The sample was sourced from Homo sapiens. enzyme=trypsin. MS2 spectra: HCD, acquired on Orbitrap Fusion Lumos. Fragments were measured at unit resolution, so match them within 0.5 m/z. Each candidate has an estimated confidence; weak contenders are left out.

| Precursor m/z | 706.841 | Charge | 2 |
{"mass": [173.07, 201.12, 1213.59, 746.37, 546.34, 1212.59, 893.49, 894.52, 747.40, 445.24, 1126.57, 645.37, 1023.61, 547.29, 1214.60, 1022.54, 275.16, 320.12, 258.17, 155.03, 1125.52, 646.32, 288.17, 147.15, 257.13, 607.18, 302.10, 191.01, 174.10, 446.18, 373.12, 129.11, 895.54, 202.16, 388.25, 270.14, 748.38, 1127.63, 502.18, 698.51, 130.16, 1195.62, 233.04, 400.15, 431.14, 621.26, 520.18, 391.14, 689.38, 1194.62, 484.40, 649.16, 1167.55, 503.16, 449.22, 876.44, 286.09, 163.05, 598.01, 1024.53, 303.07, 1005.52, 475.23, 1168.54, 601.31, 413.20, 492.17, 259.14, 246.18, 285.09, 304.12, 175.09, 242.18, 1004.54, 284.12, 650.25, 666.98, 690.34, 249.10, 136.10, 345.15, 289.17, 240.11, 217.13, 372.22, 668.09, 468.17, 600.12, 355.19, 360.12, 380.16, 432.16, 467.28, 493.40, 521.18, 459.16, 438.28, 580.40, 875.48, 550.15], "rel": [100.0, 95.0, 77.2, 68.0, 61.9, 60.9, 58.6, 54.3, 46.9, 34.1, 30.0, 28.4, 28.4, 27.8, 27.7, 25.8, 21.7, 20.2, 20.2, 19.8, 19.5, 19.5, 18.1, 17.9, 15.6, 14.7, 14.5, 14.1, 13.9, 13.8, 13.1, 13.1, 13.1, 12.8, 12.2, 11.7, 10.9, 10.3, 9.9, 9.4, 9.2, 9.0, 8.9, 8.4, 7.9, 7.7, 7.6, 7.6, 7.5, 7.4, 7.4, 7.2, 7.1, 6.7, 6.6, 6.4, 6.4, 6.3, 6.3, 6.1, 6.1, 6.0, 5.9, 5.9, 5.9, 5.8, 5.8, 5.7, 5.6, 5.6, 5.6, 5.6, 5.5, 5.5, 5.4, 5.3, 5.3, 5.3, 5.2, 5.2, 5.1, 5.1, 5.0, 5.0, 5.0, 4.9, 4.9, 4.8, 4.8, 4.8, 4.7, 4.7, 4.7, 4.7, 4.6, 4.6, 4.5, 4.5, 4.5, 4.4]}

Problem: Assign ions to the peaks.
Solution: 129.11 -> y1-18; 147.15 -> y1; 173.07 -> a2; 201.12 -> b2; 257.13 -> y2-18; 258.17 -> y2-17; 270.14 -> b3-18; 275.16 -> y2; 288.17 -> b3; 373.12 -> b4-18; 388.25 -> y3; 391.14 -> b4; 445.24 -> y4; 446.18 -> y4 M+1; 492.17 -> a5; 502.18 -> b5-18; 520.18 -> b5; 546.34 -> y5; 547.29 -> y5 M+1; 645.37 -> y6; 649.16 -> b6-18; 746.37 -> y7; 875.48 -> y8-18; 876.44 -> y8-17; 893.49 -> y8; 1004.54 -> y9-18; 1005.52 -> y9-17; 1022.54 -> y9; 1125.52 -> y10; 1194.62 -> y11-18; 1195.62 -> y11-17; 1212.59 -> y11

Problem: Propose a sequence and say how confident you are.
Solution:
1) AESCEFTVTGLQK (confidence 99%)

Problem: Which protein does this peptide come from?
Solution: Titin (TTN, Q8WZ42), residues 14070 to 14082.

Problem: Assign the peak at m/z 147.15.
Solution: m/z 147.15 is y1: the last residue (K), charge 1+.

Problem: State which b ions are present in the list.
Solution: b2, b3, b4 and b5.

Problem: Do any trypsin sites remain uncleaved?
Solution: Missed cleavages: none.